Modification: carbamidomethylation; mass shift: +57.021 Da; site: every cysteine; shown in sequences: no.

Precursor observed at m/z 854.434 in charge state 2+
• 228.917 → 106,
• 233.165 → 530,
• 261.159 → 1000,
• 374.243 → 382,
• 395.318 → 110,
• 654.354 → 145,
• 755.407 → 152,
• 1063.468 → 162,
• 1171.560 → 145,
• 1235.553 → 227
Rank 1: LFLVTAEDTPDALM[Oxidation]R - fairly confident
Chemical formula: C75H122N18O25S | Calculated monoisotopic mass: 1706.8549 Da | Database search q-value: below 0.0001 | Protein: ACT domain protein (CCNA_01092, A0A0H3C6G6) | Species: Caulobacter vibrioides | Measured neutral mass: 1706.853 Da | Order not fixed by the main ion series: L1-F2, T5-A6, E7-R15
Ions assigned: y9+ at 1063.468, y11+ at 1235.553, b2+ at 261.159, b3+ at 374.243, y6-CH4SO+ at 654.354, y7-CH4SO+ at 755.407, y11-CH4SO+ at 1171.560, a2+ at 233.165

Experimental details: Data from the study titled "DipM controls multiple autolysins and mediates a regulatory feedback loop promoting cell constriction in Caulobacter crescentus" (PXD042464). In terms of species, the sample is from Caulobacter vibrioides. Proteins were cut into peptides with trypsin. Spectra were recorded on Q Exactive Plus using HCD fragmentation.